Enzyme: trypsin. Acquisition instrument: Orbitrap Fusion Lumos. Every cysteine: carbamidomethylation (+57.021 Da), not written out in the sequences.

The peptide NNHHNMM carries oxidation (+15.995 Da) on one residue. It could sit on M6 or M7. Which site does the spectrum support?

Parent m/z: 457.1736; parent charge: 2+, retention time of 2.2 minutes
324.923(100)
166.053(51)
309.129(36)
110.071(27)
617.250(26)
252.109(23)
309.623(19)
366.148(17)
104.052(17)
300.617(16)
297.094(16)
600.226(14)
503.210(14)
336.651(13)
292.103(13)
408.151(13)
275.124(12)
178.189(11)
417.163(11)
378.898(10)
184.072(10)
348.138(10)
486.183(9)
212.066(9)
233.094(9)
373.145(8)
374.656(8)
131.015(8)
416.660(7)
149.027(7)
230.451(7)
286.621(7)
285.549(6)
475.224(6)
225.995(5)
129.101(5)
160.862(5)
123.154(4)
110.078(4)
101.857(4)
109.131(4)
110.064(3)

The site that agrees with y1 at 166.053 and b6++ at 374.656 is M7 and not M6. The position is M7, as in NNHHNMM[+15.9949].

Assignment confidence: high
Assignments: 166.05 [y1]; 309.13 [b5++]; 110.07 [immonium H]; 617.25 [b5]; 252.11 [b4++]; 366.15 [b3]; 104.05 [immonium M]; 300.62 [b5-NH3++]; 297.09 [y2]; 600.23 [b5-NH3]; 503.21 [b4]; 275.12 [internal-HH]; 348.14 [b3-H2O]; 486.18 [b4-NH3]; 212.07 [b2-NH3]; 233.09 [y2-CH4SO]; 374.66 [b6++]